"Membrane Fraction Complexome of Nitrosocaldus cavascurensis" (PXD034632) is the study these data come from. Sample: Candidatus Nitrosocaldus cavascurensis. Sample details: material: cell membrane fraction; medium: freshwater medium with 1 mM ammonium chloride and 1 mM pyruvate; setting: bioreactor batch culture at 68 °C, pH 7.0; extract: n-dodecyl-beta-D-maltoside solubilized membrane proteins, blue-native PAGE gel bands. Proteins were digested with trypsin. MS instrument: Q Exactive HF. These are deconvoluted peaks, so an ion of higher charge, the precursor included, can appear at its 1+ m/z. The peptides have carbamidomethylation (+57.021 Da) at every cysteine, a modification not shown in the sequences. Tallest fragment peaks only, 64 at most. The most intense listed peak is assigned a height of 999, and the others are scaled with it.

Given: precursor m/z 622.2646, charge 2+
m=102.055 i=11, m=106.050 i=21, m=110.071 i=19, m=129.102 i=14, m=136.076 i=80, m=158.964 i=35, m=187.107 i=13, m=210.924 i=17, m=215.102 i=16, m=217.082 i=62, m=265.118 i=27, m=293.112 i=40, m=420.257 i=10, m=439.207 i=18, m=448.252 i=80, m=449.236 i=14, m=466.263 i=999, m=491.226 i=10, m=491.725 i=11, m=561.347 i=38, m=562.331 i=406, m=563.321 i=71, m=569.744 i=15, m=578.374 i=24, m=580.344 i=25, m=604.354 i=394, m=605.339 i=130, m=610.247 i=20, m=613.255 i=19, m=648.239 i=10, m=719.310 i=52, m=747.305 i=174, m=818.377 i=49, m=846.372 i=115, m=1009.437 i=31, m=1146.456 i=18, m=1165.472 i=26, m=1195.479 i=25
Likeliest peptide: VDEHEHVYES
ID confidence: 0.99
Also possible: none in contention
Molecular formula: C53H74N14O21
Calculated mass: 1242.5153 Da
Mass error: -0.5 ppm
Matched intensity: 22%
Bonds covered: 6 of 9
Protein's organism: Candidatus Nitrosocaldus
Neutral mass: 1242.515 Da
Ions assigned:
m=102.055 i=11 E immonium, m=106.050 i=21 y1, m=110.071 i=19 H immonium, m=129.102 i=14 ?, m=136.076 i=80 Y immonium, m=158.964 i=35 ?, m=187.107 i=13 a2, m=210.924 i=17 ?, m=215.102 i=16 b2, m=217.082 i=62 y2-H2O, m=265.118 i=27 ?, m=293.112 i=40 ?, m=420.257 i=10 ?, m=439.207 i=18 ?, m=448.252 i=80 ?, m=449.236 i=14 ?, m=466.263 i=999 ?, m=491.226 i=10 ?, m=491.725 i=11 ?, m=561.347 i=38 ?, m=562.331 i=406 ?, m=563.321 i=71 ?, m=569.744 i=15 b9^2, m=578.374 i=24 ?, m=580.344 i=25 ?, m=604.354 i=394 ?, m=605.339 i=130 ?, m=610.247 i=20 b5, m=613.255 i=19 parent-H2O^2, m=648.239 i=10 ?, m=719.310 i=52 a6, m=747.305 i=174 b6, m=818.377 i=49 a7, m=846.372 i=115 b7, m=1009.437 i=31 b8, m=1146.456 i=18 ?, m=1165.472 i=26 ?, m=1195.479 i=25 ?